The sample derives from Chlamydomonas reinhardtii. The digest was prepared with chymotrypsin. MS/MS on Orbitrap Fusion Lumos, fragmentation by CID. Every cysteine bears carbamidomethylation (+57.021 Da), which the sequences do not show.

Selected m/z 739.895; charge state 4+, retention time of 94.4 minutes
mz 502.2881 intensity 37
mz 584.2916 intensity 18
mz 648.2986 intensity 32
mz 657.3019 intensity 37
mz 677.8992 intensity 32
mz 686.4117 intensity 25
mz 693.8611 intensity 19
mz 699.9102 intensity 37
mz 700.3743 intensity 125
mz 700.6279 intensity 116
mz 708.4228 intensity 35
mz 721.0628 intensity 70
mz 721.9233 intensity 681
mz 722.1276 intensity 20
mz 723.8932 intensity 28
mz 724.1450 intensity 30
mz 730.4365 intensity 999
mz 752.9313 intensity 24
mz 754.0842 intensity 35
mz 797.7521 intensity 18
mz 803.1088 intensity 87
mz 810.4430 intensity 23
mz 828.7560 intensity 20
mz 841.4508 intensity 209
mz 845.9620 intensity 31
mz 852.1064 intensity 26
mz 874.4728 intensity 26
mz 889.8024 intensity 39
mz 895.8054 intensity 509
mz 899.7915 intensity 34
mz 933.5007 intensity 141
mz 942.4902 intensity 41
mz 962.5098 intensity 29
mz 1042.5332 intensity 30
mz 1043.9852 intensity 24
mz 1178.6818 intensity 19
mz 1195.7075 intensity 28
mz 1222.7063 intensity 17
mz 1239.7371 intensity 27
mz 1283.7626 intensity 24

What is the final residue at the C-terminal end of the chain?
Leucine or isoleucine, written L/I.

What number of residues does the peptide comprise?
26 residues.

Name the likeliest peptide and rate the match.
ASIYDFVSQRVADLSRM[Oxidation]KTAIDNVKL
ID confidence: high, 99%

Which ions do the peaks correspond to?
y13^3+ at 502.2881 | b10^2+ at 584.2916 | y24^4+ at 700.3743 | y24^4+ 13C at 700.6279 | y19^3+ at 721.0628 | p-CH4SO^4+ at 723.8932 | p-CH4SO^4+ 13C at 724.1450 | y13^2+ at 752.9313 | y20^3+ at 754.0842 | y21^3+ at 803.1088 | y14^2+ at 810.4430 | b22^3+ at 828.7560 | y22^3+ at 841.4508 | y15^2+ at 845.9620 | y23^3+ at 895.8054 | b24^3+ at 899.7915 | y24^3+ at 933.5007 | b25^3+ at 942.4902 | y25^3+ at 962.5098 | b18^2+ at 1042.5332